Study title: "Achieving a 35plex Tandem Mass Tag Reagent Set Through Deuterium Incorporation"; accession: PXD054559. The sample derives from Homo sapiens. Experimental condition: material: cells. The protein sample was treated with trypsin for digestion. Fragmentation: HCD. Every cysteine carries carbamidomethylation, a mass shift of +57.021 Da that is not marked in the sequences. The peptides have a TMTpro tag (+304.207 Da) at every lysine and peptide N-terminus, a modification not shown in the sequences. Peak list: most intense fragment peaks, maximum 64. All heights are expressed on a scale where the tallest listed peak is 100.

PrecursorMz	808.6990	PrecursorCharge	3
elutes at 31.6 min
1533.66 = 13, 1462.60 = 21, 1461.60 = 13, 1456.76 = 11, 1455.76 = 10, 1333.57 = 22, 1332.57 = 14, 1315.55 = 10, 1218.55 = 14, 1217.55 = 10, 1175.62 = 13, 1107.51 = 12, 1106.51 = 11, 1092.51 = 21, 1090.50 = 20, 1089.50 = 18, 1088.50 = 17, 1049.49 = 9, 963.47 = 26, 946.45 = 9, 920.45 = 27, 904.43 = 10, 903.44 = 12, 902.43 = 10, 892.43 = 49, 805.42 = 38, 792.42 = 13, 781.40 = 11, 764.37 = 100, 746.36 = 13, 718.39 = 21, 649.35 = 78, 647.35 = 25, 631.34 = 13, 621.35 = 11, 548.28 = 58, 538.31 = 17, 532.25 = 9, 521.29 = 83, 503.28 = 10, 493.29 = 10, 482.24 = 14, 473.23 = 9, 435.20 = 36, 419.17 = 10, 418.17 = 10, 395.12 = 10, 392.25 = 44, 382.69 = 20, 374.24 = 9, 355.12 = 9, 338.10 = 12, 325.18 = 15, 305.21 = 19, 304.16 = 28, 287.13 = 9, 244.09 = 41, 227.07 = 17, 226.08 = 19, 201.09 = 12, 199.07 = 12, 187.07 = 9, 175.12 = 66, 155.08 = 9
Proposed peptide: SEQDQAEN[Ammonia-loss]EGEDSAVLMER (prob. 75%)
Observed mass: 2423.075 Da
Interpreted peaks: 175.12 [y1 +R]; 304.16 [y2 +E]; 435.20 [y3 +M]; 548.28 [y4 +L]; 647.35 [y5 +V]; 718.39 [y6 +A]; 805.42 [y7 +S]; 920.45 [y8 +D]; 1049.49 [y9 +E]; 1106.51 [y10 +G]; 1332.57 [y12 +N[Ammonia-loss]E]; 1461.60 [y13 +E]; 392.25 [b1 +S]; 521.29 [b2 +E]; 649.35 [b3 +Q]; 764.37 [b4 +D]; 892.43 [b5 +Q]; 963.47 [b6 +A]; 1092.51 [b7 +E]; 287.13 [y2-NH3]; 418.17 [y3-NH3]; 902.43 [y8-H2O]; 1088.50 [y10-H2O]; 1217.55 [y11-H2O]; 1315.55 [y12-NH3]; 503.28 [b2-H2O]; 631.34 [b3-H2O]; 746.36 [b4-H2O]; 946.45 [b6-NH3]; 493.29 [a2]; 621.35 [a3]; 187.07 [int(EG)]; 199.07 [int(EN[Ammonia-loss]-CO)]; 201.09 [int(AE)]; 227.07 [int(EN[Ammonia-loss])]; 244.09 [int(QD)]; 305.21 [intact tag]; 1089.50 [y10-H2O isotope]; 1090.50 [y10-H2O 2nd isotope]; 1107.51 [y10 isotope]; 1218.55 [y11-H2O isotope]; 1333.57 [y12 isotope]; 1462.60 [y13 isotope]